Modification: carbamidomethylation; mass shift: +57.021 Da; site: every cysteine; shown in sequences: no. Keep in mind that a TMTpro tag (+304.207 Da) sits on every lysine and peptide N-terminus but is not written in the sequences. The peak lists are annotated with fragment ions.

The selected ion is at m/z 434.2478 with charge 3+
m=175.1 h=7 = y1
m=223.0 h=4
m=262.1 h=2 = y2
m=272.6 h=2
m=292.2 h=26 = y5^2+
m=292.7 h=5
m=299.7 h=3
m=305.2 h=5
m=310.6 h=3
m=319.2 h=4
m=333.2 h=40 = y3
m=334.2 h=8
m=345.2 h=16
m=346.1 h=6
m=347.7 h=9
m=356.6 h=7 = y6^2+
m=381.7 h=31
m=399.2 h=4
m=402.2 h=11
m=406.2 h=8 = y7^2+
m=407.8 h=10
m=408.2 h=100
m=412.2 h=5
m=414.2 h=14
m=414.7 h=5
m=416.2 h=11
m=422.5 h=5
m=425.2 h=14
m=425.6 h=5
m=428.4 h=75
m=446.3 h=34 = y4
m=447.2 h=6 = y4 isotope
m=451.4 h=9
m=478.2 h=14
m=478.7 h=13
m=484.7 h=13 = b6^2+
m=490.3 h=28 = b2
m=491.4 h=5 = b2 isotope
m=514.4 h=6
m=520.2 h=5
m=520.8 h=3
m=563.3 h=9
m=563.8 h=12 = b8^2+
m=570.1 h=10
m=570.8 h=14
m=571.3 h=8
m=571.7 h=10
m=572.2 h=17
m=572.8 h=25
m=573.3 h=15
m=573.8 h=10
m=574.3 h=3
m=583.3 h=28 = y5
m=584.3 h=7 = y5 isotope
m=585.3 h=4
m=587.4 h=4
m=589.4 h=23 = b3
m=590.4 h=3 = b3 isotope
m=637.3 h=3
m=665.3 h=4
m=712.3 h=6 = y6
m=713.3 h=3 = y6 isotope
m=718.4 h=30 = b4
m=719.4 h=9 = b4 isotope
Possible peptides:
#1 GQVEHIASR (very strong, 99%)
Modifications: only the fixed ones
Formula: C49[13C]7H94N16[15N]2O17
Precursor mass error: -0.3 ppm
Precursor neutral mass: 1299.722 Da

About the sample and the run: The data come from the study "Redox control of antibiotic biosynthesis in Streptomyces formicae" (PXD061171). The biological source of the sample is Streptomyces formicae. Sample conditions: material: whole-cell biomass; medium: SFM agar; time: 5 days growth. The sample was digested using trypsin. Run on Orbitrap Eclipse, fragmented with CID. MS2 resolution: low (0.5 m/z tolerance).